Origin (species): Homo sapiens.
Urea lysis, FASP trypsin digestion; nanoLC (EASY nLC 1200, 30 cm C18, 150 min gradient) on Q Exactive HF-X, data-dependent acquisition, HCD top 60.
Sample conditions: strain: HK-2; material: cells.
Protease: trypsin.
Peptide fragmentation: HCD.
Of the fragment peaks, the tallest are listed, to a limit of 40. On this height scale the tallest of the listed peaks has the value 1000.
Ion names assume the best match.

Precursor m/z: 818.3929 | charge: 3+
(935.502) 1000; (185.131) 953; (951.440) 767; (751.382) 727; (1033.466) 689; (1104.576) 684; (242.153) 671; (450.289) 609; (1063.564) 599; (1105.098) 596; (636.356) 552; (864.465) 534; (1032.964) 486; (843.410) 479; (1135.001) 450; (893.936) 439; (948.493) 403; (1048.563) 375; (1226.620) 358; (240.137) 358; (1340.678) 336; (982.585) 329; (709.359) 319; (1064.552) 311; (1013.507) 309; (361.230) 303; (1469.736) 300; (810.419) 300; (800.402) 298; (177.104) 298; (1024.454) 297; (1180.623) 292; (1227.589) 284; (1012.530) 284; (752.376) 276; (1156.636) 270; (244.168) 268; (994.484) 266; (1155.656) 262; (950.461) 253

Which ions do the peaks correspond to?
[(185.131, "b2"), (242.153, "b3"), (450.289, "y3"), (636.356, "y5"), (751.382, "y6"), (843.410, "y14^2"), (864.465, "y7"), (893.936, "y15^2"), (935.502, "y8"), (951.440, "y16^2"), (1024.454, "y17-NH3^2"), (1032.964, "y17^2"), (1033.466, "y17^2 iso1"), (1063.564, "y9"), (1135.001, "y19^2"), (1226.620, "y10"), (1340.678, "y11"), (1469.736, "y12")]

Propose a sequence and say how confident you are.
ALGFYDTSEENYQALDADFRK, very strong

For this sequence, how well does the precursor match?
Calculation gives m/z 818.3800, hence an error of +15.7 ppm.

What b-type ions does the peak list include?
b2 and b3.

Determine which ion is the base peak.
The signal at m/z 935.502 is annotated y8: the last 8 residues (ALDADFRK), charge 1+.

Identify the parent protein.
Cell division cycle 5-like protein (CDC5L, Q99459), residues 221 to 241.